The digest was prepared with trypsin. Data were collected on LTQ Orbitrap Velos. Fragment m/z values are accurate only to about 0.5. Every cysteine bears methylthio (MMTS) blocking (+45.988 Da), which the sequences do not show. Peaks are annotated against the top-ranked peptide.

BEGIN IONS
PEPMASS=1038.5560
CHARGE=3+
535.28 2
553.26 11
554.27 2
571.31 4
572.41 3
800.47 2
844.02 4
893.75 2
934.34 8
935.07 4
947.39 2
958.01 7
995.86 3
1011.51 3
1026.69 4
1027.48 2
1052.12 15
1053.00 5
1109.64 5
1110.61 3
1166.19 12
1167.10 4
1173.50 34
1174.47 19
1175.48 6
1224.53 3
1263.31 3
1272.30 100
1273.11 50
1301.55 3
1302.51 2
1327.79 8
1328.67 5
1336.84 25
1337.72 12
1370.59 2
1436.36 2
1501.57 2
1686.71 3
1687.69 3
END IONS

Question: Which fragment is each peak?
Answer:
ion	m/z
b5-18	553.26
b5	571.31
y7	800.47
y16^2	844.02
y17^2	893.75
y26^3	934.34
y8	947.39
y27^3	958.01
b9	1011.51
y20^2	1052.12
y21^2	1109.64
y22^2	1166.19
y10	1173.50
y10 isotope	1174.47
y24^2	1272.30
y11	1301.55
y11 isotope	1302.51
y25-18^2 or b25^2	1327.79
y25^2	1336.84
y27^2	1436.36
y13	1501.57
y16	1686.71
y16 isotope	1687.69

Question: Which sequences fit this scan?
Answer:
- ELAKEPDIDGFLVGGASLKPEFVEIVNAR, almost certain

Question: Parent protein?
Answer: Triosephosphate isomerase (BEMITA_LOCUS9604, A0A7S5HG25), residues 218 to 246.

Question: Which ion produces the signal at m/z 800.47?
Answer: That peak, m/z 800.47, is y7: the last 7 residues (VEIVNAR), charge 1+.

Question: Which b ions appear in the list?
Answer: b5 and b9.

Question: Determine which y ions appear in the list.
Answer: y7, y8, y10, y11, y13, y16, y17, y20, y21, y22, y24, y25, y26 and y27.